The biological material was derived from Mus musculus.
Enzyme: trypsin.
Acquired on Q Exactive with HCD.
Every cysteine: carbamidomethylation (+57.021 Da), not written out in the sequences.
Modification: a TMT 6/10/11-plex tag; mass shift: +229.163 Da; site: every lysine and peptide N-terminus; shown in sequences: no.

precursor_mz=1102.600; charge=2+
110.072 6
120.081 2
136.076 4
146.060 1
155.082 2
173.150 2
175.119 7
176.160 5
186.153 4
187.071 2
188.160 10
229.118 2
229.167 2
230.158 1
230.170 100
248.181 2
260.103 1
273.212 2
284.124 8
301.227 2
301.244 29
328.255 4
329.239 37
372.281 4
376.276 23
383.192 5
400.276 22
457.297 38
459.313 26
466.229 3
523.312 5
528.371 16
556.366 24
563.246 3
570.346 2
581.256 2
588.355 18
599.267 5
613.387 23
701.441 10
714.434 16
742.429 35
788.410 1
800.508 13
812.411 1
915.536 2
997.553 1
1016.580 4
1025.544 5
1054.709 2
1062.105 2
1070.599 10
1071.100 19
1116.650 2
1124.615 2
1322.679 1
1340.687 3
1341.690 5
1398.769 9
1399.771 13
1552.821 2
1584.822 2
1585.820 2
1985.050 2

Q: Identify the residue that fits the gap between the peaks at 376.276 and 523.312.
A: Gap 147.036: methionine (M) with oxidation, residue mass 147.035.

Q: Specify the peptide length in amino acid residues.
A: 17 residues long.

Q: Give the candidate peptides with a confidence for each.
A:
#1 VAGVGEPGEVTDVIEM[Oxidation]K (0.99)

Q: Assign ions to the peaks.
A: internal PG (155.082) | internal GE (187.071) | internal EV (229.118) | whole tag (230.170) | internal GEP (284.124) | a1 (301.244) | b1 (329.239) | a2 (372.281) | y1 (376.276) | internal VGEP (383.192) | b2 (400.276) | b3 (457.297) | y2-CH4SO (459.313) | y2 (523.312) | a4 (528.371) | b4 (556.366) | y3-CH4SO (588.355) | internal PGEVTD (599.267) | b5 (613.387) | y4-CH4SO (701.441) | a6 (714.434) | b6 (742.429) | y5-CH4SO (800.508) | y6-CH4SO (915.536) | a9 (997.553) | y7-CH4SO (1016.580) | b9 (1025.544) | parent-CH4SO++ (1070.599) | parent-CH4SO++ iso1 (1071.100) | b10 (1124.615) | b12-H2O (1322.679) | b12 (1340.687) | b12 iso1 (1341.690) | y11-CH4SO (1398.769) | y11-CH4SO iso1 (1399.771) | y13-CH4SO (1584.822) | y13-CH4SO iso1 (1585.820)

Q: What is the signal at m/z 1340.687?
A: The ion observed at m/z 1340.687 is b12. It represents the first 12 residues (VAGVGEPGEVTD), charge 1+.

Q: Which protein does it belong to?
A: Titin (Ttn, A2ASS6), residues 18289 to 18305.

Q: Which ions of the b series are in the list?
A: b1, b2, b3, b4, b5, b6, b9, b10 and b12.